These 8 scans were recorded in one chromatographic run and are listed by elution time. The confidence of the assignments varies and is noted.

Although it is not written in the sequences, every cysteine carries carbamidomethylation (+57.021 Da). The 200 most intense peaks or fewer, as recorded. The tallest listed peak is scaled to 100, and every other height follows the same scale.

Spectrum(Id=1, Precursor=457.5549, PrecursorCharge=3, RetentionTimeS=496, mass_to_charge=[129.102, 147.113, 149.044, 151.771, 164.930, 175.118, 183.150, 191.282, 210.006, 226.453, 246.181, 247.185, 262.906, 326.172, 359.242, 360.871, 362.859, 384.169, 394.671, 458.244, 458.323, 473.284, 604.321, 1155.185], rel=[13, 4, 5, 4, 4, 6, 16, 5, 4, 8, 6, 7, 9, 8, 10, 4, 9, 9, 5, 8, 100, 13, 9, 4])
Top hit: KNHEEEMNALR
How sure: good, 90%
Mods: none
Monoisotopic mass: 1369.6408 Da
Precursor mass error: +1.5 ppm
Share of listed intensity explained: 17%
Observed mass: 1369.643 Da
Peak assignments: 175.118 y1 | 359.242 y3 | 473.284 y4 | 604.321 y5 | 384.169 b6^2

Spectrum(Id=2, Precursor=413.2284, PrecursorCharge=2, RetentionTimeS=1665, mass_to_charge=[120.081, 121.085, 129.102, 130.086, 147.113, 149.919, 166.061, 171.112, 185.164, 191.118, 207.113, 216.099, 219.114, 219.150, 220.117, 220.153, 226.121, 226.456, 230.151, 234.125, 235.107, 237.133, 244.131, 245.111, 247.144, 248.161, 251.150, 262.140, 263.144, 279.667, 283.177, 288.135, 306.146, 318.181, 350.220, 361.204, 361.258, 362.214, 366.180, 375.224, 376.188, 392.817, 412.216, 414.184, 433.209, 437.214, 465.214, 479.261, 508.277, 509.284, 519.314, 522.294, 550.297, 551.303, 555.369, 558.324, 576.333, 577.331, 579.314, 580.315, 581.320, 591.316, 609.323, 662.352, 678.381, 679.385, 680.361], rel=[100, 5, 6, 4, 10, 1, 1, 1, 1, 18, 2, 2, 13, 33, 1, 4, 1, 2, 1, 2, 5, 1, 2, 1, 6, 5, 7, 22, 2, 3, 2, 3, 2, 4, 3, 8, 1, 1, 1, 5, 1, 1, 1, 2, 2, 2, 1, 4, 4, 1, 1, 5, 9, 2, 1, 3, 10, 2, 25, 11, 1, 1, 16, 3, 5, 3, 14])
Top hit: FVADVFK
How sure: fair, 75%
Observed mass: 824.442 Da
Peak assignments: 147.113 y1 | 508.277 y4 | 579.314 y5 | 678.381 y6 | 247.144 b2 | 318.181 b3 | 433.209 b4 | 129.102 y1-18 | 130.086 y1-17 | 219.150 a2 | 171.112 int. VA | 120.081 imm. F | 121.085 imm. F iso1 | 220.153 a2 iso1 | 509.284 y4 iso1 | 580.315 y5 iso1 | 581.320 y5 iso2 | 679.385 y6 iso1

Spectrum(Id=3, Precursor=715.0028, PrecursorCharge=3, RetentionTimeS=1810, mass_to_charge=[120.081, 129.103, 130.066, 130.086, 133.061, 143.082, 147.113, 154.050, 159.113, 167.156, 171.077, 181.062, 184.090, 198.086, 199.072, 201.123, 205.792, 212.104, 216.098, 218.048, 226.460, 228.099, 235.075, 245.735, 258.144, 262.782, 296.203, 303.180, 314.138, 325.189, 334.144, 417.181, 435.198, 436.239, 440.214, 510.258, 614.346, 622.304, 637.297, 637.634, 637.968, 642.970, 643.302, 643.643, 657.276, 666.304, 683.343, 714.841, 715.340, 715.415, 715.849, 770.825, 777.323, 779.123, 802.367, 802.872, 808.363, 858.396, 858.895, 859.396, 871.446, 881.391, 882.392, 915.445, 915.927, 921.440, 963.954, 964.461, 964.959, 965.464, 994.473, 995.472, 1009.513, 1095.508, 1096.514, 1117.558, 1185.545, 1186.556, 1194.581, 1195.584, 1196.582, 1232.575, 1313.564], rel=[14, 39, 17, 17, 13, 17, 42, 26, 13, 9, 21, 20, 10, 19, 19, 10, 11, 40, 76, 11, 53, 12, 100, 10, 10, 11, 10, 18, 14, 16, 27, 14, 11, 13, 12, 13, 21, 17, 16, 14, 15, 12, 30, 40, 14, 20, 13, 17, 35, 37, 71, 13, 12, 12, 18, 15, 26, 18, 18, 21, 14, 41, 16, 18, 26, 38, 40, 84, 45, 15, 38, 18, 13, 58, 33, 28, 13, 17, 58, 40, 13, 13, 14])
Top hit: no peptide assigned
Observed mass: 2141.987 Da

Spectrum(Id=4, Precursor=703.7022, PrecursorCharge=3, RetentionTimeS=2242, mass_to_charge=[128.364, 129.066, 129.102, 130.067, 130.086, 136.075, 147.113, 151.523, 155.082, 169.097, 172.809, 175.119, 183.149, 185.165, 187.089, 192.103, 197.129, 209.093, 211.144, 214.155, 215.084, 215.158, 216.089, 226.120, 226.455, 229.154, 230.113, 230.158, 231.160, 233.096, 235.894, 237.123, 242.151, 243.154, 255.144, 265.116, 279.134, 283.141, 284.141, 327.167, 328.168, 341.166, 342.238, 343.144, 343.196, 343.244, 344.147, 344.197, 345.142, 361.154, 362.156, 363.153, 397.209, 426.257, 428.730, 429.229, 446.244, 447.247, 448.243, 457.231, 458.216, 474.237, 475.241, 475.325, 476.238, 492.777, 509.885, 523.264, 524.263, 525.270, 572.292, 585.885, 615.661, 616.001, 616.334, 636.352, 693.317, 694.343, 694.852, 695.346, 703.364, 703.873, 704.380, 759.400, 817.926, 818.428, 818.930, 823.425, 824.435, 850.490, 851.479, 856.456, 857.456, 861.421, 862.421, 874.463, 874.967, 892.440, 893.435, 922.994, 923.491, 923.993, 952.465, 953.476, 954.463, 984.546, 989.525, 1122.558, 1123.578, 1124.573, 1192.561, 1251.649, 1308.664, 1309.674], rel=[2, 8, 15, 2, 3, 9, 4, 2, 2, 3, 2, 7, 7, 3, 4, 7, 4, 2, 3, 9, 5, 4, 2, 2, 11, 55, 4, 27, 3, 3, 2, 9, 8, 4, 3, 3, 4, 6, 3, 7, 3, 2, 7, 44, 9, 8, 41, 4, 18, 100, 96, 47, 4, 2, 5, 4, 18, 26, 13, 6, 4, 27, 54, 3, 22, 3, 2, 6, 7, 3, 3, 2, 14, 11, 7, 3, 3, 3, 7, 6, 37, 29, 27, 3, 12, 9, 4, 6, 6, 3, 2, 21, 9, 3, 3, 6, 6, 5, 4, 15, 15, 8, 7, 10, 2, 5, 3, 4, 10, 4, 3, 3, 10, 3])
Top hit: YTPLGESTYLKPGDEAIVR
How sure: good, 85%
Mods: none
Monoisotopic mass: 2108.0790 Da
Precursor mass error: +2.7 ppm
Share of listed intensity explained: 15%
Observed mass: 2108.085 Da
Peak assignments: 175.119 y1 | 759.400 y7 | 856.456 y8 | 428.730 y8^2 | 984.546 y9 | 492.777 y9^2 | 817.926 y15^2 | 874.463 y16^2 | 922.994 y17^2 | 615.661 y17^3 | 265.116 b2 | 237.123 a2 | 136.075 imm. Y | 429.229 y8^2 iso1 | 616.001 y17^3 iso1 | 616.334 y17^3 iso2 | 818.428 y15^2 iso1 | 818.930 y15^2 iso2 | 857.456 y8 iso1 | 874.967 y16^2 iso1 | 923.491 y17^2 iso1 | 923.993 y17^2 iso2

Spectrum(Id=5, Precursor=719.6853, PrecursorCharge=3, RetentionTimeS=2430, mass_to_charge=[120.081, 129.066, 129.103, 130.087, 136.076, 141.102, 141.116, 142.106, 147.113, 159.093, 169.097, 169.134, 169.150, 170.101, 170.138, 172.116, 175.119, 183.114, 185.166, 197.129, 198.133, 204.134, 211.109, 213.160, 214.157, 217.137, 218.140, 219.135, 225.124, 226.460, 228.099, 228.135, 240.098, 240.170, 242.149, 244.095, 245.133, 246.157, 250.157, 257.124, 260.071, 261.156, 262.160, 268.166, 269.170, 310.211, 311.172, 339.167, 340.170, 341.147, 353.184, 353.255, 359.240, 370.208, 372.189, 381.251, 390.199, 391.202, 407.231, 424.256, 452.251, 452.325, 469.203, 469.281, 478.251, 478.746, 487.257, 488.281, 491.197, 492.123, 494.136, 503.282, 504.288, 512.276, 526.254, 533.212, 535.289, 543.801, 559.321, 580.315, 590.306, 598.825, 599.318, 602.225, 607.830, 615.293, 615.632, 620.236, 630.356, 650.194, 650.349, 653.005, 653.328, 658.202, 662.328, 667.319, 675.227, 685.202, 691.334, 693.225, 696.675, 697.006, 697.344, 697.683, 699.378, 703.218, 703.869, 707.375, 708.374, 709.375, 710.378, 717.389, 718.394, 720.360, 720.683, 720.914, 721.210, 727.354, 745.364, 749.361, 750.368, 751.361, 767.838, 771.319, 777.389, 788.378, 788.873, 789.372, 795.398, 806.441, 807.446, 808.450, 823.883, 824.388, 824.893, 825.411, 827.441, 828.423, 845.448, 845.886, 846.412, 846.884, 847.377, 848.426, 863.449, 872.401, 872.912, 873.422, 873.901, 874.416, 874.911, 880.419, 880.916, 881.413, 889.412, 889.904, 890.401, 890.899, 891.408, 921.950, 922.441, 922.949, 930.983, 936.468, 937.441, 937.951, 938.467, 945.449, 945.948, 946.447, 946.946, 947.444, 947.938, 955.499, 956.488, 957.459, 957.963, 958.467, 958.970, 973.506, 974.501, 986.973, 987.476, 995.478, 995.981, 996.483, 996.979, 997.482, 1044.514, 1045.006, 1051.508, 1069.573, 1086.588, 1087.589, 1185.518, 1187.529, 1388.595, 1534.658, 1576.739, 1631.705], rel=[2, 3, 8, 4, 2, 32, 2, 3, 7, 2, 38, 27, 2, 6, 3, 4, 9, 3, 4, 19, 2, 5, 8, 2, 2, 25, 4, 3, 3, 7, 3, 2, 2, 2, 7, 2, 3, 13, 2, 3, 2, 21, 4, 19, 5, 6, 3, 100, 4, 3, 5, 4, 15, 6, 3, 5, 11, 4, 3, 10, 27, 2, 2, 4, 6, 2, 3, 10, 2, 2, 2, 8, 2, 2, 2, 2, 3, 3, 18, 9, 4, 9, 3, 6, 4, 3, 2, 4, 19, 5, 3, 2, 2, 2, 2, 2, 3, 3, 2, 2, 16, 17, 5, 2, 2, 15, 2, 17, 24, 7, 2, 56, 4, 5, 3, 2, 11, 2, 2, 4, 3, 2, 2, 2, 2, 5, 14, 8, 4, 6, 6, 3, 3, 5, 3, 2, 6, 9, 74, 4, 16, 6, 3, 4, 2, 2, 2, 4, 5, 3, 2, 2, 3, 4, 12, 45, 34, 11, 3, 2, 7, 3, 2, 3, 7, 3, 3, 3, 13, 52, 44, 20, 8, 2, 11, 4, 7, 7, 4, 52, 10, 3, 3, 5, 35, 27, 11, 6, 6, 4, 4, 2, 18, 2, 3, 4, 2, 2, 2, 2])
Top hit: none found
Observed mass: 2156.034 Da

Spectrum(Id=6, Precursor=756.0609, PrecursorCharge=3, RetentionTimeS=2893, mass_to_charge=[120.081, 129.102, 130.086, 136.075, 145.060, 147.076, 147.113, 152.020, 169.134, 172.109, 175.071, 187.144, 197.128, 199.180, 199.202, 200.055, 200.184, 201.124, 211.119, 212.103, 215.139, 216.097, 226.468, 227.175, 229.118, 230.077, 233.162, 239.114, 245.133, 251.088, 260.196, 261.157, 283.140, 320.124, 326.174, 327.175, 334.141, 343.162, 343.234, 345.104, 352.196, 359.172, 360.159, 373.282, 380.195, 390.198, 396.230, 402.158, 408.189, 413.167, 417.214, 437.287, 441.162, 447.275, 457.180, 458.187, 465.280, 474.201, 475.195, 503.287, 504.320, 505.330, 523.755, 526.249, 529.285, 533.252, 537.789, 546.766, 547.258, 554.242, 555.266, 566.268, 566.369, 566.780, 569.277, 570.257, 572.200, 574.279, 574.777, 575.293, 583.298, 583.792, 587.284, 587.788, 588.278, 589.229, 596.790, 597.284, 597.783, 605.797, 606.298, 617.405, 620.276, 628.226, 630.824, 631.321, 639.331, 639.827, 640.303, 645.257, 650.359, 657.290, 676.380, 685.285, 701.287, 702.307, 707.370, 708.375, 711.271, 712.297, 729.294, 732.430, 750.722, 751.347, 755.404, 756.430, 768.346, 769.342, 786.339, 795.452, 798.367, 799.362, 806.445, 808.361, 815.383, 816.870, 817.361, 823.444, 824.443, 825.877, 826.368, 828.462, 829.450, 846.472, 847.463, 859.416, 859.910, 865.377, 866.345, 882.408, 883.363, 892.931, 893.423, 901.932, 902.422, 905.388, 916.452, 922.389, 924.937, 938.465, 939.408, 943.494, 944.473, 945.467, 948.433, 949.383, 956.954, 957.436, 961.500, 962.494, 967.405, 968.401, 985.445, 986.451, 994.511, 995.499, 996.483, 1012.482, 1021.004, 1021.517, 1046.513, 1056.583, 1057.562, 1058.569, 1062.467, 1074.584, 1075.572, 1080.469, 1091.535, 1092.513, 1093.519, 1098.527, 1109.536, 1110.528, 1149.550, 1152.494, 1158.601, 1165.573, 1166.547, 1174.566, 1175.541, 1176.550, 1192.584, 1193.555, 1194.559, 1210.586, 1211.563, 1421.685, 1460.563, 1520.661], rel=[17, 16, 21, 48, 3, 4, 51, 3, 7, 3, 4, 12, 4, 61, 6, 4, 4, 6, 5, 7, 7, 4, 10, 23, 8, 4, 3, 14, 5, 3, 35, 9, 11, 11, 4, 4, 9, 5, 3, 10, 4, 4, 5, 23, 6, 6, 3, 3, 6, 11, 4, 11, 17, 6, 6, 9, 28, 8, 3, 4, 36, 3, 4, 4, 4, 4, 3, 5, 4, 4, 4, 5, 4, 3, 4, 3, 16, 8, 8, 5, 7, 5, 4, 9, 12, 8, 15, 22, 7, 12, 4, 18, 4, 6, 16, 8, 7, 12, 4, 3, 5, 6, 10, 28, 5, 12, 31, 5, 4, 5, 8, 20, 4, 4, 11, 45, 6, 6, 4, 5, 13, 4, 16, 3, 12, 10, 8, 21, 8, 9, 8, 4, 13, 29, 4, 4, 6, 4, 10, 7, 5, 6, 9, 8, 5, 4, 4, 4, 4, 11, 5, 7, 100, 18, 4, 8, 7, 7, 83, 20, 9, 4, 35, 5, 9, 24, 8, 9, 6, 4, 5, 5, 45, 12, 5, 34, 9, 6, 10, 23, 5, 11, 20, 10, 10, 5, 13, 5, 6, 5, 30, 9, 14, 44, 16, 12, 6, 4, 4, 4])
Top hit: unknown
Observed mass: 2265.161 Da

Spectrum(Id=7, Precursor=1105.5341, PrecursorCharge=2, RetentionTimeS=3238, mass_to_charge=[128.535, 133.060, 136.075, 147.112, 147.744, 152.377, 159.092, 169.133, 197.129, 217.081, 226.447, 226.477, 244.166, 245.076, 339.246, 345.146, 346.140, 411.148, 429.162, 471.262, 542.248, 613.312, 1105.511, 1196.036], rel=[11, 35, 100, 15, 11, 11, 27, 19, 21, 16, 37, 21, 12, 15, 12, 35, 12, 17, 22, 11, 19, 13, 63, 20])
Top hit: not identified
Observed mass: 2209.054 Da

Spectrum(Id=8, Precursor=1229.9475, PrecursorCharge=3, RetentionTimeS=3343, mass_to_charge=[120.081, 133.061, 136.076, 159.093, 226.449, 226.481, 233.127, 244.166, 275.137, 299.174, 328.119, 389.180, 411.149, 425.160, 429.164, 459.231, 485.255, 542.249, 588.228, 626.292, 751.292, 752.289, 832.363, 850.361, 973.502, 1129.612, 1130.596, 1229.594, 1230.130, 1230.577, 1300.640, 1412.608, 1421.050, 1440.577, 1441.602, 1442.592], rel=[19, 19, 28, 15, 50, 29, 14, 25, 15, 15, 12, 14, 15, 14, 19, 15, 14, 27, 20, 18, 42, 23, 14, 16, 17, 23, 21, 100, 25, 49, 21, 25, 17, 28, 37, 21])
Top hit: no confident match
Observed mass: 3686.821 Da

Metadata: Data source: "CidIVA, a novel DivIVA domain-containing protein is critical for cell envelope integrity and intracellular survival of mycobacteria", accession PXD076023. The sample: organism: Mycobacterium smegmatis; material: cell lysate immunoprecipitate; treatment: anti-FLAG pull-down; time: 12 h growth. The peptides result from digestion with trypsin. Instrument: orbitrap, HCD.